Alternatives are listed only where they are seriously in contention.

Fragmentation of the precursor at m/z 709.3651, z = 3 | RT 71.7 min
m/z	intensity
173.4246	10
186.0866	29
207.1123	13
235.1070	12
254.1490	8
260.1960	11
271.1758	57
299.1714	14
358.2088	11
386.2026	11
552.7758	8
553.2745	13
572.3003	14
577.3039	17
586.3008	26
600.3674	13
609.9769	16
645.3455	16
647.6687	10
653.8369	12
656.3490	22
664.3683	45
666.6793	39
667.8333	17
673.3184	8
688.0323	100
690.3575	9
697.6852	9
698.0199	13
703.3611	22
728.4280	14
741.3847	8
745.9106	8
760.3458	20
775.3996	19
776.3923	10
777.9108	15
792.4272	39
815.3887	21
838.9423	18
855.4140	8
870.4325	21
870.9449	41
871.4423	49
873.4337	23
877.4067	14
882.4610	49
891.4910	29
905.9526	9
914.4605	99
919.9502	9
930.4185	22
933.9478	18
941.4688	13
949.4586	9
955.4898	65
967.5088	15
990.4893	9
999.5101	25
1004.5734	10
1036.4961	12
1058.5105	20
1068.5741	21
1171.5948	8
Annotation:
260.1960	y2 +LK
664.3683	y6
792.4272	y7 +Q
955.4898	y8 +Y
1068.5741	y9 +L
656.3490	y11 2+ +DK
777.9108	y13 2+ +KD
870.9449	y15 2+ +GE
914.4605	y16 2+ +S
647.6687	y17 3+ +L
999.5101	y18 2+ +G
666.6793	y18 3+
690.3575	y19 3+ +A
186.0866	b3 +GAG
299.1714	b4 +L
386.2026	b5 +S
815.3887	b9
930.4185	b10 +D
1058.5105	b11 +K
1171.5948	b12 +L
586.3008	b12 2+
667.8333	b13 2+ +Y
877.4067	b17 2+
933.9478	b18 2+ +L
990.4893	b19 2+ +L
600.3674	y6-CH4SO
728.4280	y7-CH4SO
775.3996	y7-NH3
891.4910	y8-CH4SO
1004.5734	y9-CH4SO
745.9106	y13-CH4SO 2+
838.9423	y15-CH4SO 2+
882.4610	y16-CH4SO 2+
905.9526	y16-NH3 2+
967.5088	y18-CH4SO 2+
271.1758	a4
358.2088	a5
688.0323	precursor-CH4SO 3+
703.3611	precursor-H2O 3+
871.4423	y15 2+ M+1
Possible sequences:
* GAGLSGEKDDKLYQSGM[Oxidation]LLK: 99%
Mods: oxidation on M17; Chemical formula: C91H152N24O32S; Share of listed intensity explained: 78%; Backbone bonds with an ion: 15 of 19; Species: Enterocloster citroniae; Measured neutral mass: 2125.073 Da; Order taken from the database: G6-E7, K8-D9, S15-M17

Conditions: Study of urolithin metabolism by gut Enterocloster species. Cultures of E. asparagiformis, E. citroniae and E. pacaense were treated with urolithin M6 or DMSO vehicle, and untargeted proteomics was used to find proteins induced by the urolithin, leading to a 10-hydroxy urolithin dehydroxylase operon (uxd). The sample: material: cell lysate; treatment: vehicle (DMSO); time: 4 h. Enzyme: trypsin. MS/MS acquired on Orbitrap Fusion.